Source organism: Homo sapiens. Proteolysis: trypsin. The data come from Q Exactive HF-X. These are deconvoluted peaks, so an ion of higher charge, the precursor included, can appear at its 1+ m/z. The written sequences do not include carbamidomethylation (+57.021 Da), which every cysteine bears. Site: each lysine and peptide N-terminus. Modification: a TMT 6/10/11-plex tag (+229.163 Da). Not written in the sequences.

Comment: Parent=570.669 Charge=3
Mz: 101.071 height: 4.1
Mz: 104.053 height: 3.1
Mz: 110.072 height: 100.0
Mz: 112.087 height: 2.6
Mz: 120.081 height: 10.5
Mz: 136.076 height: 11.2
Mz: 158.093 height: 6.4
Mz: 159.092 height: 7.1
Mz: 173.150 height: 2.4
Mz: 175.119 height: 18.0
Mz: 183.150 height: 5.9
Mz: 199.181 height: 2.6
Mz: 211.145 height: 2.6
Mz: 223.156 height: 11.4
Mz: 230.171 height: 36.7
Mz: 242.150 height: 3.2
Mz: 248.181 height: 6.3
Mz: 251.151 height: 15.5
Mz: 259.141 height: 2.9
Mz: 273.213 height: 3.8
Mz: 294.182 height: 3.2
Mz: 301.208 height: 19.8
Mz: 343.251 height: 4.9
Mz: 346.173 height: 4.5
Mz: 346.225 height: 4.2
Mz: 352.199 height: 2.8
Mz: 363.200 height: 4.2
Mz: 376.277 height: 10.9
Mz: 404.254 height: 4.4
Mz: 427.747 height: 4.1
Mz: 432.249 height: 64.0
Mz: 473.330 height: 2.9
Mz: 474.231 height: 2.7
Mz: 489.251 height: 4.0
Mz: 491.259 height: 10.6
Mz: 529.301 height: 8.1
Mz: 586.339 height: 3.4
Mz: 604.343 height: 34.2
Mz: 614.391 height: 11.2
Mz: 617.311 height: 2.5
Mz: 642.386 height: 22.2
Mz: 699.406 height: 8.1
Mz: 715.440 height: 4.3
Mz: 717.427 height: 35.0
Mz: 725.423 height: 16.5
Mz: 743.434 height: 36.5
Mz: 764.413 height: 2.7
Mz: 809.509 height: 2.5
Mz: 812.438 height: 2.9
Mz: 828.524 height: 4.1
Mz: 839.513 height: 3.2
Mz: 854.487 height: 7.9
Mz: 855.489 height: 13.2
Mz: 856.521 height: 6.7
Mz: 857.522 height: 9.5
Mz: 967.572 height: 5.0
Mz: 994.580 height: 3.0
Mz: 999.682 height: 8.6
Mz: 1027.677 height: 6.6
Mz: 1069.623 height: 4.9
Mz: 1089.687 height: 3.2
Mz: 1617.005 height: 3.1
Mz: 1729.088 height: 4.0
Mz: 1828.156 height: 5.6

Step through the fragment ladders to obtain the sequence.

With m/z 570.669 and charge 3+, the precursor has a neutral mass of 1708.985 Da.

In the y series, reading runs from the C-terminus and begins at water plus a proton (19.018):
y1 175.119: +156.101 = R
y3 363.200: +188.081 = a gap consistent with G + M, or S + T
y4 491.259: +128.059 = Q
y5 604.343: +113.084 = L/I
y6 717.427: +113.084 = L/I
y7 854.487: +137.060 = H
y8 967.572: +113.085 = L/I
MH+ - last y ion: 742.42 = a gap, not read here

Start at 1.007 (a proton) and follow the b series from the N-terminus:
b1 301.208: +300.201 = A with the terminal +229.16
b2 432.249: +131.041 = M
b3 529.301: +97.052 = P
b4 642.386: +113.085 = L/I
b5 743.434: +101.048 = T
b6 856.521: +113.087 = L/I

Partial sequence: AMPLTLHLLQ[188.081 Da]R. L stands for leucine or isoleucine, which have the same mass.

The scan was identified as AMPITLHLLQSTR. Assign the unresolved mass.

- ST: calculated 188.080, observed 188.081
Calculated mass 1708.986 Da; observed 1708.985 Da.

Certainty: very high, 99%
Fragment assignments:
- y1, 175.12
- y3, 363.20
- y4, 491.26
- y5, 604.34
- y6, 717.43
- y7, 854.49
- y7++, 427.75
- y8, 967.57
- b1, 301.21
- b2, 432.25
- b3, 529.30
- b4, 642.39
- b5, 743.43
- b6, 856.52
- y1-NH3, 158.09
- y2-NH3, 259.14
- y3-NH3, 346.17
- y4-NH3, 474.23
- b5-H2O, 725.42
- a1, 273.21
- a2, 404.25
- a4, 614.39
- a5, 715.44
- a6, 828.52
- int. PI-CO, 183.15
- int. PI, 211.15
- int. LH-CO, 223.16
- int. LQ, 242.15
- int. LH, 251.15
- int. TLH, 352.20
- imm(Q), 101.07
- imm(M), 104.05
- imm(H), 110.07
- imm(R-NH3), 112.09
- intact tag, 230.17